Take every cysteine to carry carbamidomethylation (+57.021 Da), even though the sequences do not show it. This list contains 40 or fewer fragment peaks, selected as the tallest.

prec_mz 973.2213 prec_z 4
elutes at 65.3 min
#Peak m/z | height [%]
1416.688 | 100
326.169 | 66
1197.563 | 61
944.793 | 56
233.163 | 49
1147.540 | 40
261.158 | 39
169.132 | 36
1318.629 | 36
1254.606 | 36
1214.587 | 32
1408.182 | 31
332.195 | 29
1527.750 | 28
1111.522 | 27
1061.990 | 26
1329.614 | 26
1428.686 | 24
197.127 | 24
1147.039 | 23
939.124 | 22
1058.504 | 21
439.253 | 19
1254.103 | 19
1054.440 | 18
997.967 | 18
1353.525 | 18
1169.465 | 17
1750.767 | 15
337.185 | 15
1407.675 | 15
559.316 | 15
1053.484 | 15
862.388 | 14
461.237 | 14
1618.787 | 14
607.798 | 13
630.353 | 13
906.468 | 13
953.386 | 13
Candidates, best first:
1. FLAETDQGPVPVEITAVEDDHVVVDGNHM(diox)LAGQNLK (85%)
Monoisotopic mass: 3888.8840 Da; Matched intensity: 87%; Residues the ladder does not order: F1-L2, T5-G8, P9-V10, P11-V12, E18-V22, G26-H28, M29-L30, G32-K36
Annotated peaks:
ion	m/z
y26++	1416.688
int(PVE)	326.169
y22++	1197.563
y26+++	944.793
a2+	233.163
y21++ isotope	1147.540
b2+	261.158
int(PV-CO)	169.132
y24++	1318.629
y23++ isotope	1254.606
y11+	1214.587
y26-NH3++	1408.182
b3+	332.195
y14+	1527.750
y20++	1111.522
y19++	1061.990
y12+	1329.614
y13+	1428.686
int(PV)	197.127
y21++	1147.039
b10+	1058.504
int(PVEI)	439.253
y23++	1254.103
y26-H2O++	1407.675
y5+	559.316
y19-NH3++	1053.484
b8+	862.388
b4+	461.237
y11++	607.798
y6+	630.353
y8+	906.468

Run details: The proteins had been digested by trypsin. Tandem mass spectra were obtained on Orbitrap Fusion Lumos by means of HCD fragmentation.